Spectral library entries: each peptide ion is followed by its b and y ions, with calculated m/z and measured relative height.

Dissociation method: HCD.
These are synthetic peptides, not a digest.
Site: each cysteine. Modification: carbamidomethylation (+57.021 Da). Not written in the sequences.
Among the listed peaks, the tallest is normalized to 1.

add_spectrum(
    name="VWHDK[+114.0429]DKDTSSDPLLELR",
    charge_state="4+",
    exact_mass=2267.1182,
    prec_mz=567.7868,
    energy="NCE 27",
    mz_array=[530.330, 764.837, 417.246, 370.737, 813.363, 288.203, 643.414, 869.905, 740.466, 542.578, 510.227, 707.323, 265.668, 175.119, 423.214, 286.155, 663.807, 538.241, 620.291, 569.767, 580.273, 661.664, 1138.528],
    intensity_array=[1.00, 0.84, 0.35, 0.28, 0.21, 0.18, 0.18, 0.17, 0.13, 0.09, 0.07, 0.07, 0.06, 0.05, 0.05, 0.04, 0.04, 0.03, 0.03, 0.02, 0.02, 0.02, 0.02],
    assignment=["y4", "b12++", "y3", "y6++", "b13++", "y2", "y5", "b14++", "y6", "b13+++", "b12+++", "b11++", "y4++", "y1", "b3", "b2", "b10++", "b4", "b9++", "b8++", "b14+++", "y16+++", "b8"]
)

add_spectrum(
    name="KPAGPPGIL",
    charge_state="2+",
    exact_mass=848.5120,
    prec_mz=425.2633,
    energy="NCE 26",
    mz_array=[718.425, 605.341, 132.102, 245.186, 359.716, 303.174, 451.266, 297.192, 354.214, 496.313, 399.260, 553.334, 226.155, 274.663, 548.319],
    intensity_array=[1.00, 0.95, 0.53, 0.12, 0.08, 0.05, 0.05, 0.04, 0.04, 0.04, 0.03, 0.03, 0.02, 0.02, 0.02],
    assignment=["b8", "b7", "y1", "y2", "b8++", "b7++", "b5", "b3", "b4", "y5", "y4", "y6", "b2", "b6++", "b6"]
)

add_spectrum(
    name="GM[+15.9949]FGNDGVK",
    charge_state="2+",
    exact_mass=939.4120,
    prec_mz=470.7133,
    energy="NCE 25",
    mz_array=[736.362, 205.064, 589.294, 442.203, 303.203, 147.113, 352.133, 532.273, 368.685, 418.230, 246.181],
    intensity_array=[1.00, 0.40, 0.32, 0.09, 0.06, 0.05, 0.04, 0.04, 0.03, 0.02, 0.01],
    assignment=["y7", "b2", "y6", "y8++", "y3", "y1", "b3", "y5", "y7++", "y4", "y2"]
)

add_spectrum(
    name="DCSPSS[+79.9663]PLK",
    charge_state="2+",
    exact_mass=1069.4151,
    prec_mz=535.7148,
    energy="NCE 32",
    mz_array=[708.333, 795.365, 276.065, 147.113, 357.250, 354.670, 611.280, 363.097, 524.248, 260.197],
    intensity_array=[1.00, 0.94, 0.58, 0.50, 0.33, 0.19, 0.19, 0.12, 0.12, 0.05],
    assignment=["y6", "y7", "b2", "y1", "y3", "y6++", "y5", "b3", "y4", "y2"]
)

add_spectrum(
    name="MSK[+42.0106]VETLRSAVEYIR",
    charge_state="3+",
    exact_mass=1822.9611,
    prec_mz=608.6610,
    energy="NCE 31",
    mz_array=[846.968, 718.399, 668.865, 803.452, 604.343, 389.185, 175.119, 580.309, 679.377, 219.080, 837.446, 451.266, 497.277, 553.819],
    intensity_array=[1.00, 0.72, 0.53, 0.49, 0.14, 0.05, 0.04, 0.04, 0.04, 0.03, 0.03, 0.02, 0.02, 0.01],
    assignment=["y14++", "y12++", "y11++", "y13++", "y10++", "b3", "y1", "y4", "y5", "b2", "y7", "y3", "y8++", "y9++"]
)

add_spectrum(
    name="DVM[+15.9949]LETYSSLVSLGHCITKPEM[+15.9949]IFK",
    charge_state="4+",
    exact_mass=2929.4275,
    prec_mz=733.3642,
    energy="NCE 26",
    mz_array=[838.929, 362.138, 888.463, 215.103, 738.871, 776.397, 819.411, 1032.037, 1164.092, 795.413, 857.106, 988.521, 1113.568, 780.396, 906.118, 147.113, 742.715, 945.005, 475.222, 710.360, 1009.539, 1228.614, 294.181, 559.621, 592.644, 604.265, 688.360, 868.376, 908.491],
    intensity_array=[1.00, 0.87, 0.87, 0.43, 0.39, 0.39, 0.39, 0.35, 0.30, 0.26, 0.26, 0.26, 0.26, 0.22, 0.22, 0.17, 0.17, 0.17, 0.13, 0.13, 0.13, 0.13, 0.09, 0.09, 0.09, 0.09, 0.09, 0.09, 0.09],
    assignment=["y14++", "b3", "y15++", "b2", "y12++", "y20+++", "y21+++", "y18++", "y20++", "y13++", "y22+++", "y17++", "y19++", "y6", "y23+++", "y1", "y19+++", "y16++", "b4", "y11++", "y8", "y21++", "y2", "y14+++", "y15+++", "b5", "y18+++", "b7", "y7"]
)

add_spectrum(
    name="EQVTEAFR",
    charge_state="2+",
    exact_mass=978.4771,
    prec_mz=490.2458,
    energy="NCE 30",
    mz_array=[623.315, 722.383, 522.267, 393.224, 258.108, 175.119, 322.187, 312.161, 357.177, 361.695],
    intensity_array=[1.00, 0.67, 0.35, 0.34, 0.21, 0.10, 0.10, 0.05, 0.02, 0.01],
    assignment=["y5", "y6", "y4", "y3", "b2", "y1", "y2", "y5++", "b3", "y6++"]
)

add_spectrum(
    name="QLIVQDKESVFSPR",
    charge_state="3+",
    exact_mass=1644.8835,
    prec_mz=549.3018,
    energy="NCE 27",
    mz_array=[702.878, 646.336, 506.272, 596.801, 242.150, 692.373, 359.204, 532.772, 605.341, 821.415, 272.172, 253.640, 355.234, 475.259, 759.420, 175.119, 1064.537, 303.174, 454.302, 521.282, 697.388, 949.510, 1192.596, 477.766, 954.525],
    intensity_array=[1.00, 0.83, 0.80, 0.46, 0.35, 0.29, 0.24, 0.20, 0.17, 0.16, 0.11, 0.10, 0.10, 0.10, 0.09, 0.07, 0.05, 0.04, 0.02, 0.02, 0.02, 0.02, 0.02, 0.01, 0.01],
    assignment=["y12++", "y11++", "y4", "y10++", "b2", "y6", "y3", "y9++", "y5", "y7", "y2", "y4++", "b3", "y8++", "y13++", "y1", "y9", "y5++", "b4", "b9++", "b6", "y8", "y10", "b8++", "b8"]
)